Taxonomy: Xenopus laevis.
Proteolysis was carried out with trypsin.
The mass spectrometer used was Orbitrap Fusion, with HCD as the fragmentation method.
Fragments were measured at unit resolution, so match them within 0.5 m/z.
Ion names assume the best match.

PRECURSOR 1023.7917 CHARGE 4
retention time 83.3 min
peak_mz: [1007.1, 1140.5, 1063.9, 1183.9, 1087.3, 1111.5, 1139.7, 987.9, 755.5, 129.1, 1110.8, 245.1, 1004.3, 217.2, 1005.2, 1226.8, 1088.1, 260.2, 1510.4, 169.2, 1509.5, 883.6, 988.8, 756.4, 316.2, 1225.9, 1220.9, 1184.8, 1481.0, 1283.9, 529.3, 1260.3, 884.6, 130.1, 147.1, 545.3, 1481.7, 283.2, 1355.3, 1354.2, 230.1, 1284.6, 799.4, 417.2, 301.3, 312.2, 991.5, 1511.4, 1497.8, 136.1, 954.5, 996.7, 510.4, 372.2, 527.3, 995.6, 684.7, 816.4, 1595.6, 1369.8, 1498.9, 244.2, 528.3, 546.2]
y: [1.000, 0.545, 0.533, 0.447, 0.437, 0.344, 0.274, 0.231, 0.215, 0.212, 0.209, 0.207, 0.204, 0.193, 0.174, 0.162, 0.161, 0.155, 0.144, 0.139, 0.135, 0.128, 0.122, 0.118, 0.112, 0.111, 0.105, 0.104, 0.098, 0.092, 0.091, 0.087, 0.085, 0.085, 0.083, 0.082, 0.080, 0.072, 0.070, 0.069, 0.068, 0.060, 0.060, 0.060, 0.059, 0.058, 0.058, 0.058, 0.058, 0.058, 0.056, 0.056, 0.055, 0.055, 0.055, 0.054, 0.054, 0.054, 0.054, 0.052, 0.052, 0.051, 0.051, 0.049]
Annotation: 147.1 = y1; 260.2 = y2; 529.3 = y5; 755.5 = y7; 883.6 = y8; 996.7 = y9; 1110.8 = y10; 1497.8 = y13; 799.4 = y14^2; 1004.3 = y18^2; 1225.9 = y22^2; 1481.0 = y27^2; 1509.5 = y28^2; 1087.3 = y31^3; 245.1 = b2; 316.2 = b3; 417.2 = b4; 545.3 = b5; 129.1 = y1-H2O; 527.3 = b5-H2O; 816.4 = b8-H2O; 217.2 = a2; 1139.7 = y33^3 or b33-H2O^3; 756.4 = y7 isotope; 884.6 = y8 isotope; 1498.9 = y13 isotope
Top hit: LMATQMSAAGIGPGVEQSKDIPVDVVEEENIKPEGLVIK (very high)
Modifications: none | Monoisotopic mass: 4091.1170 Da | Share of listed intensity explained: 38% | Bonds covered: 18 of 38 | Protein match: Symplekin (sympk, Q7ZYV9) | Residues: 440-478 | Organism: Xenopus laevis | Precursor neutral mass: 4091.138 Da